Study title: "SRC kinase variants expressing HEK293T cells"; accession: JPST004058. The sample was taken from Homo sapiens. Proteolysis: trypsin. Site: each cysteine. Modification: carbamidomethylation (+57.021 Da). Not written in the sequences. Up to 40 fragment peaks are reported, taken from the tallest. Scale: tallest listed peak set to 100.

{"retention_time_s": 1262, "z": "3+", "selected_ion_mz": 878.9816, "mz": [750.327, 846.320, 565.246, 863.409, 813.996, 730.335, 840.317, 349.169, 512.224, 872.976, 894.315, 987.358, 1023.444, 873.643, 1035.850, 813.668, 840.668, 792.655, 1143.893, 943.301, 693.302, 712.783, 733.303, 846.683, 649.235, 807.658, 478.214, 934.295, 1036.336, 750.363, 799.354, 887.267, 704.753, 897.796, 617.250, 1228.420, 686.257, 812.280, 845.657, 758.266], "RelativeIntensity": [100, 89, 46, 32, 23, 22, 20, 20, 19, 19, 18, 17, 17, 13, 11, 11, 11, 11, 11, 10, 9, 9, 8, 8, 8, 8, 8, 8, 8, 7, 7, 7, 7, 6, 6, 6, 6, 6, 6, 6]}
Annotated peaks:
* 750.327 = y7
* 846.320 = p-H3PO4³⁺
* 565.246 = y5
* 863.409 = y8
* 730.335 = b6
* 349.169 = y3
* 512.224 = y9²⁺
* 872.976 = p-H2O³⁺
* 894.315 = b15-H3PO4²⁺
* 1023.444 = y9
* 1035.850 = b17²⁺
* 1143.893 = b19²⁺
* 943.301 = b15²⁺
* 693.302 = y6
* 712.783 = y13-H3PO4²⁺
* 733.303 = y7-NH3
* 649.235 = b11-H3PO4²⁺
* 478.214 = y4
* 934.295 = b15-H2O²⁺
* 799.354 = b7-H3PO4
* 617.250 = b5
* 1228.420 = b10
* 812.280 = y14²⁺
Candidates: {"ERDSELS(ph)DTDS(ph)GCCLGQSESDK": "70%", "ERDSELS(ph)DT(ph)DSGCCLGQSESDK": "15%", "ERDSELSDT(ph)DS(ph)GCCLGQSESDK": "10%"}
The doubt is over which residue is modified.
Source protein: E3 ubiquitin-protein ligase UHRF1 (UHRF1, Q96T88)
Position in protein: 85-106
Taxon: Homo sapiens
Neutral mass: 2633.923 Da